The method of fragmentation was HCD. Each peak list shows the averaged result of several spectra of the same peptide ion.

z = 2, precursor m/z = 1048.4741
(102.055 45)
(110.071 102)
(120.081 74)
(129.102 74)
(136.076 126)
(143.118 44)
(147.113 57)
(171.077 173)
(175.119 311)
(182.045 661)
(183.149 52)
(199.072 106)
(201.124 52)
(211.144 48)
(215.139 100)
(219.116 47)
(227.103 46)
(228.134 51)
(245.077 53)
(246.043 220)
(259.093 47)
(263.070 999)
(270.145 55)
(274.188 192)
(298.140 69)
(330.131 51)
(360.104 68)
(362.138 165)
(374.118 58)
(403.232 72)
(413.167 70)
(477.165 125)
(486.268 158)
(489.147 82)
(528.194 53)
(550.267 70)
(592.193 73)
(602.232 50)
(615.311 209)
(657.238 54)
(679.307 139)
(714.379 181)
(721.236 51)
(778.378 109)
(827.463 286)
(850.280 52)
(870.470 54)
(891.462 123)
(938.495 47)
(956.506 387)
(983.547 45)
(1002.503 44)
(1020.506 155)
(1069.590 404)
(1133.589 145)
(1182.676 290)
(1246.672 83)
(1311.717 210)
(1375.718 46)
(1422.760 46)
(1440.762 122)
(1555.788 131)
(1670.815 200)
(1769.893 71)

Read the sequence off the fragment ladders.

The precursor m/z of 1048.4741 at charge 2+ translates to a neutral mass of 2094.934 Da.

y fragments, read from the C-terminus, starting with one water and one proton (19.018):
y1 175.119: +156.101 = R
y2 274.188: +99.069 = V
y3 403.232: +129.044 = E
y4 550.267: +147.035 = M(+15.99)
y5 679.307: +129.040 = E
y6 778.378: +99.071 = V
y7 891.462: +113.084 = L/I
y8 1020.506: +129.044 = E
y9 1133.589: +113.083 = L/I
y10 1246.672: +113.083 = L/I
y11 1375.718: +129.046 = E
The whole peptide (MH+) lies 720.22 above the last y ion, matching a stretch of undetermined residues

b series, N-terminal end first, starting from the mass of a proton (1.007):
b2 263.070: +262.063 = a mass that would fit D + M(+15.99), or M + M
b3 362.138: +99.068 = V
b4 477.165: +115.027 = D
b5 592.193: +115.028 = D
b6 721.236: +129.043 = E
b7 850.280: +129.044 = E

Reading, N- to C-terminus: <262.063>VDDEELLELVEM[+15.9949]EVR (unresolved stretches are given as masses). Leu and Ile weigh the same, so both are written L.

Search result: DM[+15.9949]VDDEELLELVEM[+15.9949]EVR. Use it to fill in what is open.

- DM[+15.9949]: calculated 262.062, observed 262.063
Its calculated mass is 2094.934 Da, and the precursor gives 2094.934.

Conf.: confident, 99%
Fragment annotation:
y(1) 175.12
y(2) 274.19
y(3) 403.23
y(4) 550.27
y(5) 679.31
y(6) 778.38
y(7) 891.46
y(8) 1020.51
y(9) 1133.59
y(10) 1246.67
y(11) 1375.72
b(2) 263.07
b(3) 362.14
b(4) 477.17
b(5) 592.19
b(6) 721.24
b(7) 850.28
y(4)-CH4SO 486.27
y(5)-CH4SO 615.31
y(6)-CH4SO 714.38
y(7)-CH4SO 827.46
y(8)-CH4SO 956.51
y(8)-H2O 1002.50
y(9)-CH4SO 1069.59
y(10)-CH4SO 1182.68
y(11)-CH4SO 1311.72
y(12)-CH4SO 1440.76
y(13)-CH4SO 1555.79
y(14)-CH4SO 1670.82
y(15)-CH4SO 1769.89
b(2)-CH4SO 199.07
b(3)-CH4SO 298.14
b(4)-CH4SO 413.17
b(5)-CH4SO 528.19
b(6)-CH4SO 657.24
int VDD 330.13
int DDE 360.10
int DEE 374.12
int DDEE 489.15
E immonium 102.06